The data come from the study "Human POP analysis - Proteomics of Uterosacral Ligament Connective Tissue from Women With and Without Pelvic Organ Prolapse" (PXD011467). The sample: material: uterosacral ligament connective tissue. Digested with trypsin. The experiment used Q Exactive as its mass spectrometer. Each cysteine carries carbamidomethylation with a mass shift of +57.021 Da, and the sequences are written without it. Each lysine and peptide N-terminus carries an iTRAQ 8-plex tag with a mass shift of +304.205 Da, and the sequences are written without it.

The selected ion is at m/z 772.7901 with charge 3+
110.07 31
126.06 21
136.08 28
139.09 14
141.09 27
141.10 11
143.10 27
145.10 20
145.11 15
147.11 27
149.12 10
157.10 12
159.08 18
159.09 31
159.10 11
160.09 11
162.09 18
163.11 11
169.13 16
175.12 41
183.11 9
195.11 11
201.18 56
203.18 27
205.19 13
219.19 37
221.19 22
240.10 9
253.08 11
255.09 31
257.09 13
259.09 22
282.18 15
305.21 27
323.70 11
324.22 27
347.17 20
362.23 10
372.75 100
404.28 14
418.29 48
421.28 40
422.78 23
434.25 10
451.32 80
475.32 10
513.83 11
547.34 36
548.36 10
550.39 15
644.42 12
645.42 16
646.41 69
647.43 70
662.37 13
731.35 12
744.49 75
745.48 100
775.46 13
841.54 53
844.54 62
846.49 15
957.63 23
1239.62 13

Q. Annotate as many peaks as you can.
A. [(372.75, "y4 2+"), (745.48, "b4"), (451.32, "y1"), (744.49, "y4"), (647.43, "y3"), (646.41, "b3"), (844.54, "b5"), (841.54, "y5"), (418.29, "b1"), (421.28, "y5 2+"), (547.34, "b2"), (324.22, "y3 2+"), (305.21, "intact tag"), (957.63, "b6"), (159.08, "internal SA"), (550.39, "y2"), (195.11, "internal PP")]

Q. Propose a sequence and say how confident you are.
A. {"IQ(+0.98)VVVLSASDASPPPVK": "firm"}

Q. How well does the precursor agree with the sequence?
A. The calculated m/z comes out at 772.7927, for an error of -3.3 ppm.

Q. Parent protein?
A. Basement membrane-specific heparan sulfate proteoglycan core protein (HSPG2, P98160), residues 2038 to 2054.

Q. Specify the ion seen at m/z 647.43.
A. The signal at m/z 647.43 is annotated y3: the last 3 residues (PVK), charge 1+.